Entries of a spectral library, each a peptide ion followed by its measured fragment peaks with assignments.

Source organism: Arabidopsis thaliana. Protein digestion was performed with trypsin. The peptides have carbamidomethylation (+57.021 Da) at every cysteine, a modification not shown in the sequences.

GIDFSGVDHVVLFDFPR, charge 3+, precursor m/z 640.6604
171.112 / 52 (b(2)), 175.119 / 9 (y(1)), 199.108 / 10, 203.202 / 8, 217.419 / 8, 235.108 / 10 (int(FS)),
286.141 / 23 (b(3)), 327.167 / 11, 419.240 / 29 (y(3)), 506.749 / 12, 534.267 / 13 (y(4)), 552.300 / 12,
565.310 / 12 (y(9) 2+), 634.403 / 10, 635.328 / 11, 677.361 / 16, 681.343 / 19 (y(5)), 687.377 / 12,
700.873 / 25 (y(12) 2+), 732.862 / 12, 741.378 / 18, 744.386 / 43 (y(13) 2+), 758.317 / 10, 794.421 / 23 (y(6)),
796.399 / 10, 797.920 / 30, 817.917 / 33 (y(14) 2+), 818.422 / 43 (y(14) 2+ 13C), 833.446 / 14, 861.950 / 93,
866.426 / 10 (y(15)-H2O 2+), 875.433 / 100 (y(15) 2+), 882.439 / 12, 893.483 / 29 (y(7)), 912.474 / 63, 912.961 / 16,
992.550 / 16 (y(8)), 1012.494 / 22, 1125.579 / 20, 1226.604 / 8, 1244.627 / 10 (y(10)), 1353.684 / 13,
1374.328 / 11
Certainty: 99%